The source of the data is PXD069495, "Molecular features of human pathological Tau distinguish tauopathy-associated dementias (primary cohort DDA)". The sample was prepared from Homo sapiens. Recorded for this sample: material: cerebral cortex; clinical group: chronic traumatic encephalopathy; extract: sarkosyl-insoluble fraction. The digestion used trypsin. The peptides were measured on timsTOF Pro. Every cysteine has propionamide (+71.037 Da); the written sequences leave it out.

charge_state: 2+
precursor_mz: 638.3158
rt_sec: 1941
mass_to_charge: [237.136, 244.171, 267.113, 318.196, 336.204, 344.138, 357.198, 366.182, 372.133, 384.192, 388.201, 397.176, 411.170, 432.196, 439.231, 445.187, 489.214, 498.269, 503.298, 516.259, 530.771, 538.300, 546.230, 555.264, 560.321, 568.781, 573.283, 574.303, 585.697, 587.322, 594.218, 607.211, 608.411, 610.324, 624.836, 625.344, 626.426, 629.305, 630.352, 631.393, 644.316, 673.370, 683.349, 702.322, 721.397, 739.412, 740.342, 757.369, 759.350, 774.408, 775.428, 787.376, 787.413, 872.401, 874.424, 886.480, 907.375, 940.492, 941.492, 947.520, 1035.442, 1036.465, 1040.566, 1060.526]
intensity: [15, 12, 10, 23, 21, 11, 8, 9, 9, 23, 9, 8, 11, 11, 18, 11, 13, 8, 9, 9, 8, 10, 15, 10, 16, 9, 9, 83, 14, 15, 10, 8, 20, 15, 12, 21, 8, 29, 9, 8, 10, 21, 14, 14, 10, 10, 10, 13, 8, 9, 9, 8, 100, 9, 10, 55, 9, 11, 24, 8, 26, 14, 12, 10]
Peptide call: GGTCVNVGCVPK
Certainty: confident, 99%
Modifications: only the fixed ones
Mass error: +4.6 ppm
Bond coverage: 6 of 11
Protein match: Glutathione reductase, mitochondrial (GSR, P00390)
Species: Homo sapiens
Peptide ends: one end was not made by the enzyme
Annotation: 372.133 (b4-H2O); 445.187 (int. NVGC); 489.214 (b5); 530.771 (y9^2+); 574.303 (y5); 629.305 (prec-H2O^2+); 673.370 (y6); 702.322 (b7); 759.350 (b8); 787.413 (y7); 886.480 (y8); 1060.526 (y9)